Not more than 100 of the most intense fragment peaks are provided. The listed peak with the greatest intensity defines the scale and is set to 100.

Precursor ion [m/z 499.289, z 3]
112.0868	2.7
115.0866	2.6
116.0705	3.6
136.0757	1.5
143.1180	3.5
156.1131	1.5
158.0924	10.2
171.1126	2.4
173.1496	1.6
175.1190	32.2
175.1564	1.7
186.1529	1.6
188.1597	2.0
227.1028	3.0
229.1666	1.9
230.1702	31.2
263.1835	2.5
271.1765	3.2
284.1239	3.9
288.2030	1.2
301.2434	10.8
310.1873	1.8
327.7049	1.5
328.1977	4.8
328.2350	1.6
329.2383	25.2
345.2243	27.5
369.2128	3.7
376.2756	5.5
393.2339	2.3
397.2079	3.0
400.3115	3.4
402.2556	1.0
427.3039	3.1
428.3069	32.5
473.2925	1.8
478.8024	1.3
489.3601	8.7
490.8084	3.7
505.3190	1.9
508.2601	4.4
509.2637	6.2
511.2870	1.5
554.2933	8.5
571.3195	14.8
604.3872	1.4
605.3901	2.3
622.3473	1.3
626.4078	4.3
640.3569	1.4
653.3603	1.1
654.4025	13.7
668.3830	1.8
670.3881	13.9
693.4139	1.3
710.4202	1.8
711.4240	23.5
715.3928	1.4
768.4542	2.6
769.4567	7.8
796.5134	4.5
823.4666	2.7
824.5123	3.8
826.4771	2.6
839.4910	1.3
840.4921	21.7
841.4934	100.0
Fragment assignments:
376.2756	y1
505.3190	y2
668.3830	y3
402.2556	b2
473.2925	b3
715.3928	b5
136.0757	immonium Y
230.1702	tag ion
Peptide call: [TMT6plex]-TAAQNLYEK[TMT6plex] (very likely)
Chemical formula: C61[13C]8H112N14[15N]2O20
Calculated monoisotopic mass: 1494.8448 Da
Bond coverage: 6 of 8
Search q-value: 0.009
Neutral mass: 1494.845 Da
Order taken from the database: T1-A2, Q4-N5

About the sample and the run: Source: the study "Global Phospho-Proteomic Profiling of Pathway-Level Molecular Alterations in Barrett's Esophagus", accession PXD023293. Organism: Homo sapiens. The sample: material: esophageal biopsy; multiplexed: Barrett's esophagus, paired adjacent normal and non-Barrett's control biopsies. The proteins underwent trypsin digestion. MS/MS acquired on Q Exactive HF-X. Where isotope peaks gave a fragment's charge, it was converted to its singly charged m/z.